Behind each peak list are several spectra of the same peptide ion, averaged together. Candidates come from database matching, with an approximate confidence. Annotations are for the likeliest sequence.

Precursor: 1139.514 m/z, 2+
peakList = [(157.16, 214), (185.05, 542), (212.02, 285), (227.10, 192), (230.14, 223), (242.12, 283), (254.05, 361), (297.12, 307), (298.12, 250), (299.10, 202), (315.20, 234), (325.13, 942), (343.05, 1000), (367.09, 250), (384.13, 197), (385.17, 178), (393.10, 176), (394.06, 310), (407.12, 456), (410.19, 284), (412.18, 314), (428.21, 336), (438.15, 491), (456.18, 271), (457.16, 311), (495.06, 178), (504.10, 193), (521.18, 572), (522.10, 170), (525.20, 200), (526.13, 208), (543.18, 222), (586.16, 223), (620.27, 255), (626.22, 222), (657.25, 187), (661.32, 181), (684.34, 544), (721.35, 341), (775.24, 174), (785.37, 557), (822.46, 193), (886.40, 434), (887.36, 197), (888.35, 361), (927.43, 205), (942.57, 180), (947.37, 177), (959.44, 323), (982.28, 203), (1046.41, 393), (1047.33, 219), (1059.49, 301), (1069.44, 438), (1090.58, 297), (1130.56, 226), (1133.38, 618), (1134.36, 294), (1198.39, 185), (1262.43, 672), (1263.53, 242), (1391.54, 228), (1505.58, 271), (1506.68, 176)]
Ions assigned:
- 407.12: y3 +M[+15.9949]LK
- 521.18: y4 +N
- 684.34: y5 +Y
- 785.37: y6 +T
- 886.40: y7 +T
- 1046.41: y8 +C[+57.0215]
- 1133.38: y9 +S
- 1262.43: y10 +E
- 1391.54: y11 +E
- 1505.58: y12 +N
- 185.05: b2 +LA
- 242.12: b3 +G
- 343.05: b4 +T
- 456.18: b5 +L
- 543.18: b6 +S
- 887.36: b9 +TEN
- 504.10: y4-NH3
- 325.13: b4-H2O
- 438.15: b5-H2O
- 525.20: b6-H2O
- 626.22: b7-H2O
- 157.16: a2
- 315.20: a4
- 428.21: a5
- 1130.56: precursor-H2O++
- 522.10: y4 M+1
- 1047.33: y8 M+1
- 1134.36: y9 M+1
- 1263.53: y10 M+1
- 1506.68: y12 M+1
Candidate peptides:
1. LAGTLSTENEESC[+57.0215]TTYNM[+15.9949]LK, 0.99
Residues whose order the peaks leave open: L1-A2, T7-E8, M18-K20

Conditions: Species sampled: Zea mays. Precursors were fragmented using HCD. Fragment masses are of low resolution, good to about 0.5 m/z.